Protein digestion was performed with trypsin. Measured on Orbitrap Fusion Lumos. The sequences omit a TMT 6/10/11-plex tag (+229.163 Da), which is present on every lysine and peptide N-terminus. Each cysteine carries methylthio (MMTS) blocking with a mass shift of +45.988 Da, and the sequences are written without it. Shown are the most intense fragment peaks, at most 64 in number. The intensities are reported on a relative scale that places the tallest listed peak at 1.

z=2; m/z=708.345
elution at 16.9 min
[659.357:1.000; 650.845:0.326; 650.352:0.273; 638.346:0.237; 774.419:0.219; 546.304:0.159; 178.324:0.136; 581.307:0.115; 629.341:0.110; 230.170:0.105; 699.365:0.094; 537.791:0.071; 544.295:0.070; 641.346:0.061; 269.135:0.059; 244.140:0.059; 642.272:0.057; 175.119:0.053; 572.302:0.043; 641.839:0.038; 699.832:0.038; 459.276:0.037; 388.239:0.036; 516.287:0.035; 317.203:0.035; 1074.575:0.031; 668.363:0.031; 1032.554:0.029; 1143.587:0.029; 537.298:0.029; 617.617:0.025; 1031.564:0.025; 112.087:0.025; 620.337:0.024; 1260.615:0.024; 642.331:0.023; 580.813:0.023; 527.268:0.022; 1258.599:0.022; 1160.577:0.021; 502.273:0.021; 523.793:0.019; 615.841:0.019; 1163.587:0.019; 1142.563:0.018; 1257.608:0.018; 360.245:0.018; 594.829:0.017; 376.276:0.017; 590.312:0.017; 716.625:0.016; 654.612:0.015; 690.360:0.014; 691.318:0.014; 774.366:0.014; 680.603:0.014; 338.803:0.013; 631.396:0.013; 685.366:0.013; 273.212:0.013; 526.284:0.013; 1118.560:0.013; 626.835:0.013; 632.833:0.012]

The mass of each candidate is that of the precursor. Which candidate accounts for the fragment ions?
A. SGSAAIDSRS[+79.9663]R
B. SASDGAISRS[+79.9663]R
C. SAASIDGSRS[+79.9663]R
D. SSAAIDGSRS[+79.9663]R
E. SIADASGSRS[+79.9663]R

Answer: C

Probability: 99%
What each peak is: y1 = 175.119 | y5 = 642.272 | b1 = 317.203 | b2 = 388.239 | b3 = 459.276 | b4 = 546.304 | b6 = 774.419 | b9 = 1074.575 | b9^2+ = 537.791 | y2-H3PO4 = 244.140 | y5-H3PO4 = 544.295 | b10-H3PO4 = 1143.587 | b10-H3PO4^2+ = 572.302 | a2 = 360.245 | prec-H3PO4^2+ = 659.357 | prec-NH3^2+ = 699.832 | imm R-NH3 = 112.087 | whole tag = 230.170